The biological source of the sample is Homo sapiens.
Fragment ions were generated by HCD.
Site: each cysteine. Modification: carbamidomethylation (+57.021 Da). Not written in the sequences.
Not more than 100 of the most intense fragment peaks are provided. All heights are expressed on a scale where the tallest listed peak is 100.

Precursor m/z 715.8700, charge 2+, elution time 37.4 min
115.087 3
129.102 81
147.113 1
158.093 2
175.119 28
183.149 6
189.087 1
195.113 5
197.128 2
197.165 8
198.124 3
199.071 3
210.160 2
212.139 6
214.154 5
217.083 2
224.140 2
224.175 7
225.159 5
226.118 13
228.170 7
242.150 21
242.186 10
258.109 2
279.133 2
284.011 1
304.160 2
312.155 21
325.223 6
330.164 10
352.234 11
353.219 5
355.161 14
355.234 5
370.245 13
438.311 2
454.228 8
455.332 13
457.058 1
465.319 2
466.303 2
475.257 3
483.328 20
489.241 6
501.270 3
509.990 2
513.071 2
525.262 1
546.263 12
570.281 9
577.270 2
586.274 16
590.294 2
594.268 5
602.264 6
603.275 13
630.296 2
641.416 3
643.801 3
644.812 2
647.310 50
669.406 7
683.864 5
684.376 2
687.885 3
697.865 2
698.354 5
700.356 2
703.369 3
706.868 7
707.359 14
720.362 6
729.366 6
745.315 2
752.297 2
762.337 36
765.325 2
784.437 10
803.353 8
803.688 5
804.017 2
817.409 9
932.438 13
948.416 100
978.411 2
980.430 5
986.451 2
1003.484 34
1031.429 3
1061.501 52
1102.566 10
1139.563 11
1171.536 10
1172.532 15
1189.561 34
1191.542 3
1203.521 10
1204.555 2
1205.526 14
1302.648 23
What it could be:
#1 KLQIWDTGGQER - near certain
Calculated mass: 1429.7314 Da
Explained intensity: 55%
Protein match: Ras-related protein Rab-7b (RAB7B, Q96AH8)
Protein's organism: Homo sapiens
Explained peaks: y1-NH3 at 158.093, y1 at 175.119, DT-CO internal at 189.087, DT-H2O internal at 199.071, LQ-CO internal at 214.154, DT internal at 217.083, b2-H2O at 224.175, b2-NH3 at 225.159, LQ internal at 242.150, b2 at 242.186, QE internal at 258.109, y2 at 304.160, b3-H2O at 352.234, b3-NH3 at 353.219, LQI internal at 355.234, b3 at 370.245, a4 at 455.332, b4-H2O at 465.319, b4-NH3 at 466.303, b4 at 483.328, y4 at 489.241, y5 at 546.263, y10-H2O(2+) at 586.274, a5 at 641.416, y6 at 647.310, b5 at 669.406, precursor-H2O(2+) at 706.868, precursor-NH3(2+) at 707.359, y7-NH3 at 745.315, y7 at 762.337, b6 at 784.437, y8 at 948.416, y9 at 1061.501, y10-NH3 at 1172.532, y10 at 1189.561, y11 at 1302.648